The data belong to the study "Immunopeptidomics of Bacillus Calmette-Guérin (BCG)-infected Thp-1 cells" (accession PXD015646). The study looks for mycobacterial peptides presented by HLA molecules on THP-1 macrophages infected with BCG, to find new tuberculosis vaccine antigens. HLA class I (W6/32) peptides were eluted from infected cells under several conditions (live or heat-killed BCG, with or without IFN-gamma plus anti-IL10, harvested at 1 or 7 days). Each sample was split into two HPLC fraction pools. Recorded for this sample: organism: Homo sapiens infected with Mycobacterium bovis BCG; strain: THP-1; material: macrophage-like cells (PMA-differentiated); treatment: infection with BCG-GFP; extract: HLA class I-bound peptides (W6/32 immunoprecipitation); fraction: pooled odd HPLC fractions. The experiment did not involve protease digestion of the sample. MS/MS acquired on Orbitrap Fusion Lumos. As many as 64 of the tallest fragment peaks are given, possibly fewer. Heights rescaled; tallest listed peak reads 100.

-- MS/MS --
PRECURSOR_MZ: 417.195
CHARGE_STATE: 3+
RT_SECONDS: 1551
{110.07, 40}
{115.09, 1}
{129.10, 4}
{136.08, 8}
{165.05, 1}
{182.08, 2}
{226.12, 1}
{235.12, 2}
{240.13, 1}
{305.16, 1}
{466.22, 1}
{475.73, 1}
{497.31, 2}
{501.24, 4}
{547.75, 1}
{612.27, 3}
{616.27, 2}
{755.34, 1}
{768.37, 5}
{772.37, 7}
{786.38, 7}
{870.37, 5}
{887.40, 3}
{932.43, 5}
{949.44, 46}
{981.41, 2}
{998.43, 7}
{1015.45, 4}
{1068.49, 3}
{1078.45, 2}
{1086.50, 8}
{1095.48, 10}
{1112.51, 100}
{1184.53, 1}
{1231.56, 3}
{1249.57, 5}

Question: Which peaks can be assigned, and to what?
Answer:
| m/z | ion |
|---|---|
| 182.08 | y1 |
| 501.24 | y3 |
| 616.27 | y4 |
| 772.37 | y5 |
| 887.40 | y6 |
| 1015.45 | y7 |
| 1112.51 | y8 |
| 235.12 | b2 |
| 1068.49 | b8 |
| 755.34 | y5-NH3 |
| 870.37 | y6-NH3 |
| 998.43 | y7-NH3 |
| 1095.48 | y8-NH3 |
| 547.75 | y8-H2O(2+) |
| 1249.57 | precursor |
| 226.12 | int. PQ |
| 612.27 | int. PQDRD |
| 768.37 | int. PQDRDR |
| 110.07 | imm H |
| 136.08 | imm Y |

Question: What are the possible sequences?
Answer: HPQDRDRYY
Reliability: almost certain

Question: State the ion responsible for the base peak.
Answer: The m/z 1112.51 peak is y8, meaning the last 8 residues (PQDRDRYY), charge 1+.

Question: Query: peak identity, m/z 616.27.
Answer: The ion at m/z 616.27 is y4, corresponding to the last 4 residues (DRYY), charge 1+.